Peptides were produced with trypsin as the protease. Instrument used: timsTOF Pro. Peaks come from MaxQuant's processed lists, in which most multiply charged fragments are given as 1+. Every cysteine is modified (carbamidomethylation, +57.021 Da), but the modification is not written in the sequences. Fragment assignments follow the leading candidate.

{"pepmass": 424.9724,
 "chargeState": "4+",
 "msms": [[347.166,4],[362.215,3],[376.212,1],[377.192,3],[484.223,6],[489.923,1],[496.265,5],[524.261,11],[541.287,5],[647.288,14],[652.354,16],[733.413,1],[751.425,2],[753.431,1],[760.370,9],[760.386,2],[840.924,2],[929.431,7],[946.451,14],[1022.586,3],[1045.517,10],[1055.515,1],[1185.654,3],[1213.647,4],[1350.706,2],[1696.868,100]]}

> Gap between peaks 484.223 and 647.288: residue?
The match is tyrosine (Y): gap 163.065, residue mass 163.063.

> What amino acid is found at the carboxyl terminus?
R (arginine).

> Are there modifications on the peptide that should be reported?
Nope.

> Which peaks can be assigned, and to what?
347.166 y3 +DGR
484.223 y4 +H
647.288 y5 +Y
760.370 y6 +L
946.451 y7 +W
1045.517 y8 +V
377.192 b3 +GRY
524.261 b4 +F
652.354 b5 +K
751.425 b6 +V
376.212 b6++
1213.647 b9 +WLY
1350.706 b10 +H
929.431 y7-NH3
733.413 b6-H2O
496.265 a4
1185.654 a9
1696.868 p

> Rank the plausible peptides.
GRYFKVWLYHDGR (prob. 99%)

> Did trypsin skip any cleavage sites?
The missed-cleavage count is 2, with no cut after R2 and K5.

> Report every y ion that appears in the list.
y3, y4, y5, y6, y7 and y8.